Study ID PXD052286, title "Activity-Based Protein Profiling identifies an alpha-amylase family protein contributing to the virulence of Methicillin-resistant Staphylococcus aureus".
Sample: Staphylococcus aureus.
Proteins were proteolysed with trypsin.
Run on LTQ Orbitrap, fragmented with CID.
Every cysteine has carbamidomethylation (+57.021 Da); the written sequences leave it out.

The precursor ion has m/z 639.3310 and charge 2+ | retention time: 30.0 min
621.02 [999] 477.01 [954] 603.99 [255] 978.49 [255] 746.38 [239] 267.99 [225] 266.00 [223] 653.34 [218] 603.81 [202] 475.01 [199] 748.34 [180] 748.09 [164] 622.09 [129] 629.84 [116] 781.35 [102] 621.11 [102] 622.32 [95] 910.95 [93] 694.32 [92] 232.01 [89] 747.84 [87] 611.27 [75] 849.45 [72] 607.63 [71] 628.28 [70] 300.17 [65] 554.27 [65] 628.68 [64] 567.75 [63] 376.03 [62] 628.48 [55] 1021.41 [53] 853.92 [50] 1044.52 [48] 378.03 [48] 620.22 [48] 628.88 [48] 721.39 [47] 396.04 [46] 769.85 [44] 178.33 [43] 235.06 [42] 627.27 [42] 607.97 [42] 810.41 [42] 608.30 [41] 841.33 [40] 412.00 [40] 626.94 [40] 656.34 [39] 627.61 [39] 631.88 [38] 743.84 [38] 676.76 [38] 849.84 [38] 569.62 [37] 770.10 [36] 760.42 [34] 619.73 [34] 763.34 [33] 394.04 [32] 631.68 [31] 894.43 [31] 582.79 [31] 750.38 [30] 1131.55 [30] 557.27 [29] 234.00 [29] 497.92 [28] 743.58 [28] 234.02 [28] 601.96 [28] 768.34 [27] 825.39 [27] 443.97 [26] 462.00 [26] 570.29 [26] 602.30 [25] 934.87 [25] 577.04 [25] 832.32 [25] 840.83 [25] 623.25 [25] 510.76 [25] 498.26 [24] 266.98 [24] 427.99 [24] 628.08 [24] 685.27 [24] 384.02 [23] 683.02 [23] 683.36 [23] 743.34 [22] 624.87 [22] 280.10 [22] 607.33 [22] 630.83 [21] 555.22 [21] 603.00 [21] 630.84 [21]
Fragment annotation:
622.32	y5
721.39	y6
849.45	y7
978.49	y8
582.79	y9(2+)
300.17	b2
557.27	b4
656.34	b5
1044.52	b8
1131.55	b9
607.33	precursor-CH4SO(2+)
Ranked matches:
1. LWEQVM[+15.9949]QLSK (0.90)
Modified residues: oxidation on M6
Chemical formula: C57H92N14O17S
Monoisotopic mass: 1276.6486 Da
Intensity explained: 9%
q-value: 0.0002
From protein: Formate acetyltransferase (pflB, Q99WZ7)
Protein positions: 54-63
Residues whose order the peaks leave open: M6-L8